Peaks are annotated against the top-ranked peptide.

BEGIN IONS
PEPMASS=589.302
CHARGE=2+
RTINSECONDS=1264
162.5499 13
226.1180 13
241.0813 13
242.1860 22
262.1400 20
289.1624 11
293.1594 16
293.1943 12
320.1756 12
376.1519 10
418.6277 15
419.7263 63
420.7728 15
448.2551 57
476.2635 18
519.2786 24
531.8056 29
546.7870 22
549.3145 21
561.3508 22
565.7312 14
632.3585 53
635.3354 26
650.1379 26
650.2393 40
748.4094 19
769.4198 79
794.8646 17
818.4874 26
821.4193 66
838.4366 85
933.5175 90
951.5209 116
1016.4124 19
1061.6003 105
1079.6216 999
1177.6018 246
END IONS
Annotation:
- 242.1860: b2
- 262.1400: y2
- 419.7263: y8-H3PO4 2+
- 476.2635: y9-H3PO4 2+
- 519.2786: y5
- 561.3508: b5-H3PO4
- 632.3585: y6
- 769.4198: y7
- 818.4874: b8-H3PO4
- 838.4366: y8-H3PO4
- 933.5175: b9-H3PO4
- 951.5209: y9-H3PO4
- 1177.6018: parent
Top hit: KIS(ph)HLGSLDK, confident
Modifications: phosphorylation on S3 | Elemental formula: C48H85N14O18P | Explained intensity: 35%

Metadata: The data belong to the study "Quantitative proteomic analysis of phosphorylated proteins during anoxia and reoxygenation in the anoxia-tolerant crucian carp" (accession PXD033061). Origin (species): Carassius carassius. Conditions of this sample: material: brain; extract: phosphopeptides (TiO2 enrichment). Digested with trypsin. The instrument in this experiment was Q Exactive.